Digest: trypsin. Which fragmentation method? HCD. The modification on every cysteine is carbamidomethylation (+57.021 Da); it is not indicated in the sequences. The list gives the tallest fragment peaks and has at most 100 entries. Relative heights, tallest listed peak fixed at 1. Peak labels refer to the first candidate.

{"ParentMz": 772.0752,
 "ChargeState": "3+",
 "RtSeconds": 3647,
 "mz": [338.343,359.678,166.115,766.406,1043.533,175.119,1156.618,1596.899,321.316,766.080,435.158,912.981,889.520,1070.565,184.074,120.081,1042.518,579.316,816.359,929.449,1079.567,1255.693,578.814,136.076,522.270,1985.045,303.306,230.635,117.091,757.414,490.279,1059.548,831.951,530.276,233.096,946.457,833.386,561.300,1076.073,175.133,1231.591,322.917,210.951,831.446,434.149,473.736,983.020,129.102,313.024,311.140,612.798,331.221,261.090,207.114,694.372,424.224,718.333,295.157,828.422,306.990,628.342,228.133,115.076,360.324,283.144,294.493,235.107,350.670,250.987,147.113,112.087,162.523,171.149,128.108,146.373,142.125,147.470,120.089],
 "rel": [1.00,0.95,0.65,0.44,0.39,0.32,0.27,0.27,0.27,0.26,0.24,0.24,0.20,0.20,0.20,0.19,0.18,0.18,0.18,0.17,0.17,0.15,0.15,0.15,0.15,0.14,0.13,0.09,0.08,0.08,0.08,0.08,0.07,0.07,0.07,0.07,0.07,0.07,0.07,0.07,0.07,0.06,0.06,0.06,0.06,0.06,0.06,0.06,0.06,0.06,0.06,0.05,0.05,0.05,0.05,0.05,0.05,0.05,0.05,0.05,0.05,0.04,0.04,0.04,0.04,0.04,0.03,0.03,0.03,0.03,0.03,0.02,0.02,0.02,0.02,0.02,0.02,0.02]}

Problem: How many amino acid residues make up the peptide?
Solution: Residues: 18.

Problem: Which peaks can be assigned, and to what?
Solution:
mz,ion
175.119,y1 +R
331.221,y2 +R
166.115,y2^2
230.635,y3^2 +E
295.157,y4^2 +E
359.678,y5^2 +E
833.386,y6 +D
946.457,y7 +I
473.736,y7^2
1059.548,y8 +L
530.276,y8^2
831.446,y13^2
912.981,y14^2 +Y
235.107,b2 +FS
490.279,b4 +VR
1043.533,b8
522.270,b8^2
1156.618,b9 +L
578.814,b9^2
1255.693,b10 +V
628.342,b10^2
1596.899,b13 +LID
1070.565,b17^2
350.670,y5-H2O^2
816.359,y6-NH3
1042.518,y8-NH3
207.114,a2
766.080,precursor-H2O^3
766.406,precursor-NH3^3
228.133,int(LN)
112.087,imm(R-NH3)
120.081,imm(F)
136.076,imm(Y)
579.316,b9^2 isotope
831.951,y13^2 isotope

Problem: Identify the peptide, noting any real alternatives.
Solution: FSVRYYLNLVLIDEEERR [0.99]

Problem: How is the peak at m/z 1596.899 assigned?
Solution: At m/z 1596.899 the ion is b13, which denotes the first 13 residues (FSVRYYLNLVLID), charge 1+.

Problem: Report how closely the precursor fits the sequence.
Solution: Calculated m/z: 772.0779; error: -3.4 ppm.

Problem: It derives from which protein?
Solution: Vacuolar protein sorting-associated protein 26B (VPS26B, Q4G0F5), residues 266 to 283.

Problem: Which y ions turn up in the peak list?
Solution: y1, y2, y3, y4, y5, y6, y7, y8, y13 and y14.